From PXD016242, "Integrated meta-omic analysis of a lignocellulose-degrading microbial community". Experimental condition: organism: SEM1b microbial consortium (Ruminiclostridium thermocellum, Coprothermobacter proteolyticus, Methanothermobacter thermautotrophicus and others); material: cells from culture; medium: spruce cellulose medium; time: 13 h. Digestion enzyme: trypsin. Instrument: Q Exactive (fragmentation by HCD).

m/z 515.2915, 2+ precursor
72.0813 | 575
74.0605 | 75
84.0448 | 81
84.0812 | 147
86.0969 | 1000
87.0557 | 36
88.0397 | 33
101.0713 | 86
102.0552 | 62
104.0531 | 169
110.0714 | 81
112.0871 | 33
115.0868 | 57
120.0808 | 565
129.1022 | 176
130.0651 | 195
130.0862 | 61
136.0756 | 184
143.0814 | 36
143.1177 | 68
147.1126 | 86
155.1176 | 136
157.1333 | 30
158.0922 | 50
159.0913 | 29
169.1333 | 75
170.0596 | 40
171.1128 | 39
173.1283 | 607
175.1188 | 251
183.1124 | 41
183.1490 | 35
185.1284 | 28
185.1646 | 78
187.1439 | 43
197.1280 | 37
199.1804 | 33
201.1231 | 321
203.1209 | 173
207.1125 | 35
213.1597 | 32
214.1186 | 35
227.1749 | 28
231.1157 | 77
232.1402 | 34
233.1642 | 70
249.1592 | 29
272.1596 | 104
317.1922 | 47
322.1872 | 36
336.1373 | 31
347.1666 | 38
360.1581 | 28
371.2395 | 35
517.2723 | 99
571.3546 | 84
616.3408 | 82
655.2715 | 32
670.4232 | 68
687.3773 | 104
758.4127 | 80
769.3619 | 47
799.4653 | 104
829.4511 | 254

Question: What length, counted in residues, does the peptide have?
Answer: The peptide has 11 residues.

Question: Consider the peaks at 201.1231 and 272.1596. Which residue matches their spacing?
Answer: gap=71.0365; residue=alanine (A); residue mass=71.0371

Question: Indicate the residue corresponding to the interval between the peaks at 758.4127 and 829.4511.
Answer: Observed 71.0384, residue mass 71.0371, matched to alanine (A).

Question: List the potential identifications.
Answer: TVAAAVAEAAR (prob. 90%)

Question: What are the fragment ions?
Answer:
| m/z | ion |
|---|---|
| 72.0813 | imm V |
| 74.0605 | a1 |
| 84.0448 | imm E-H2O |
| 102.0552 | imm E |
| 112.0871 | imm R-NH3 |
| 158.0922 | y1-NH3 |
| 173.1283 | a2 |
| 175.1188 | y1 |
| 183.1124 | b2-H2O |
| 201.1231 | b2 |
| 214.1186 | internal AAA |
| 272.1596 | b3 |
| 317.1922 | y3 |
| 517.2723 | y5 |
| 616.3408 | y6 |
| 687.3773 | y7 |
| 758.4127 | y8 |
| 829.4511 | y9 |

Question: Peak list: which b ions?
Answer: b2 and b3.

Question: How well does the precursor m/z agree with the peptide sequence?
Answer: The calculated m/z equals 515.2880; accordingly, the error equals +6.8 ppm.